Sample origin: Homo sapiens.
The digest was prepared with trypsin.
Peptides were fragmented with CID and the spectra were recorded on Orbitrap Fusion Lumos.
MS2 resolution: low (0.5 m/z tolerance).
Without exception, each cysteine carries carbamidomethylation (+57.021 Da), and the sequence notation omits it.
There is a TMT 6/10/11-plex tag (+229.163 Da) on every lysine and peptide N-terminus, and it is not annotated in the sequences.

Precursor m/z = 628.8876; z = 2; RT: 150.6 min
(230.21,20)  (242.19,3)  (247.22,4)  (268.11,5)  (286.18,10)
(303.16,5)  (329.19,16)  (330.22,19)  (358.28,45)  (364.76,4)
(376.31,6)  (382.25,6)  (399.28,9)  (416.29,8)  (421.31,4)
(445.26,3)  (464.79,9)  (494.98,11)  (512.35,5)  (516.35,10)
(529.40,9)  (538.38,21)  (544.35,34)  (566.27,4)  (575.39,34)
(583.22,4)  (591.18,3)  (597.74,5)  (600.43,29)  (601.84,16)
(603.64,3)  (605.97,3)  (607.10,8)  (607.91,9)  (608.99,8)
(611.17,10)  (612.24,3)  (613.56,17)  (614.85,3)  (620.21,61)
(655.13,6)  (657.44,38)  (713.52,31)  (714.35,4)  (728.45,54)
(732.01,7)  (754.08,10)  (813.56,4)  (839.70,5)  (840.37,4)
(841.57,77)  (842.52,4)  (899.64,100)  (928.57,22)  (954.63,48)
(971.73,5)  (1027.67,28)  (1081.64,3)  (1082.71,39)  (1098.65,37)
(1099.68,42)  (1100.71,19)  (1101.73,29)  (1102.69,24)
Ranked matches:
#1 QWIALLQR (99%)
Theoretical neutral mass: 1255.7604 Da
Mass error: +0.2 ppm
From protein: E3 ubiquitin-protein ligase RNF130 (RNF130, Q86XS8)
Residues: 103-110
Taxon: Homo sapiens
Measured neutral mass: 1255.761 Da
Peaks accounted for: [(286.18, "y2-NH3"), (303.16, "y2"), (330.22, "a1"), (358.28, "b1"), (399.28, "y3-NH3"), (416.29, "y3"), (512.35, "y4-NH3"), (516.35, "a2"), (529.40, "y4"), (544.35, "b2"), (600.43, "y5"), (620.21, "precursor-H2O 2+"), (657.44, "b3"), (713.52, "y6"), (714.35, "y6 13C"), (728.45, "b4"), (813.56, "a5"), (841.57, "b5"), (842.52, "b5 13C"), (899.64, "y7"), (954.63, "b6"), (1082.71, "b7")]